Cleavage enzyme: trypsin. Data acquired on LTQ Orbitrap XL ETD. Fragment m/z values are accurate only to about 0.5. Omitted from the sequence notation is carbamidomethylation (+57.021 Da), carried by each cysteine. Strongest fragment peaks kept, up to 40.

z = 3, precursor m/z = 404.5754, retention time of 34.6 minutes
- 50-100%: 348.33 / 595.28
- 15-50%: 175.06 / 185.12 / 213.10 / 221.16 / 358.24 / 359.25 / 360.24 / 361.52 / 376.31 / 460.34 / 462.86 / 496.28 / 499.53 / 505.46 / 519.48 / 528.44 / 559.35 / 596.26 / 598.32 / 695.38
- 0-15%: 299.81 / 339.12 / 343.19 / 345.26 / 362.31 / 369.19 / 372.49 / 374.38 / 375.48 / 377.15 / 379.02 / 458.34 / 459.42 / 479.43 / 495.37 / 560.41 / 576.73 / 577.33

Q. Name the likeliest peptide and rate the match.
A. RWRPGTVALR
Probability correct: 99%
Next best: none found

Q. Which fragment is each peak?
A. y1 (175.06) | b2 (343.19) | y7-H2O(2+) (348.33) | y3 (359.25) | y4 (458.34) | b8(2+) (462.86) | b9(2+) or y9-H2O(2+) (519.48) | y9(2+) (528.44) | y5 (559.35) | y5 iso1 (560.41)

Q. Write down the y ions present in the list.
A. y1, y3, y4, y5 and y9.

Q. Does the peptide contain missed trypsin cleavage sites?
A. Number missed: 1, directly after R1.

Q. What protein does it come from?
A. Histone H3 (TCDM_14033, V5BEW0), residues 38 to 47.